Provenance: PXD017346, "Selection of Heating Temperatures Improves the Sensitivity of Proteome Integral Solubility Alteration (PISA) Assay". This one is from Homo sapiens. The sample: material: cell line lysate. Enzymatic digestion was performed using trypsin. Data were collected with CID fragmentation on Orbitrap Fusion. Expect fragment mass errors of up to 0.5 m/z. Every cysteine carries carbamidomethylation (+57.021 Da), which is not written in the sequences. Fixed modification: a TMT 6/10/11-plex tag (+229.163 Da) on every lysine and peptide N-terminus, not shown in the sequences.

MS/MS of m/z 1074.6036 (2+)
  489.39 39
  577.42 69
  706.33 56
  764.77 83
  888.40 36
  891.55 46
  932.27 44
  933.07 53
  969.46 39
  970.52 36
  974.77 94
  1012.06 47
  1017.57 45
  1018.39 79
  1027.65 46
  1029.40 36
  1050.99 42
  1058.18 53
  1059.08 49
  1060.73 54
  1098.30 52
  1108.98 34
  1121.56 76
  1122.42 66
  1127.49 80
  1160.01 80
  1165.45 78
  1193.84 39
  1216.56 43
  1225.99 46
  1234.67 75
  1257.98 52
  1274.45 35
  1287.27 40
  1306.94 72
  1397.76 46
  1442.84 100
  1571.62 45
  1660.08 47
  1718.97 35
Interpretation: SIFEGGATELYYVLK
How sure: high, 99%
Elemental formula: C96[13C]8H160N18[15N]2O28
Precursor mass error: +0.3 ppm
Bond coverage: 8 of 14
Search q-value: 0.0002
From protein: LIM domain-binding protein 1 (LDB1, Q86U70)
Protein positions: 130-144
Species: Homo sapiens
Neutral mass: 2147.193 Da
Identified fragments:
m/z 489.39: y2 +LK
m/z 1027.65: y6
m/z 1442.84: y11
m/z 1718.97: y13 +FE
m/z 577.42: b3 +SIF
m/z 706.33: b4 +E
m/z 891.55: b7 +GGA
m/z 1121.56: b9 +TE
m/z 1234.67: b10 +L
m/z 1397.76: b11 +Y
m/z 1122.42: b9 iso1